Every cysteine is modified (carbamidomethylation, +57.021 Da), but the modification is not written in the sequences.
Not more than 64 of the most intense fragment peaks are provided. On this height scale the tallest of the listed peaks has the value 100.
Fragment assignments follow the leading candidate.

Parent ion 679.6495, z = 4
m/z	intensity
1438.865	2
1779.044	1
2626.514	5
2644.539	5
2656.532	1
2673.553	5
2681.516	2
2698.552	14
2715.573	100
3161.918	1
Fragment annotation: 1438.865 (y12+), 1779.044 (y15+ +PKD), 2626.514 (b22+), 2715.573 (parent+)
Sequence: HAKRVTIMPKDIQLARRIRGERA
Posterior probability: 60%

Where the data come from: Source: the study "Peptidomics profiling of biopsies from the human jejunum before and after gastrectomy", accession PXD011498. The analysed material came from Homo sapiens. Recorded for this sample: material: jejunum biopsy tissue; extract: peptides, guanidine HCl homogenate, acetonitrile precipitation, HLB solid phase extraction, reduced and alkylated. Digestion protocol: none (no protease). Instrument for these spectra: Q Exactive.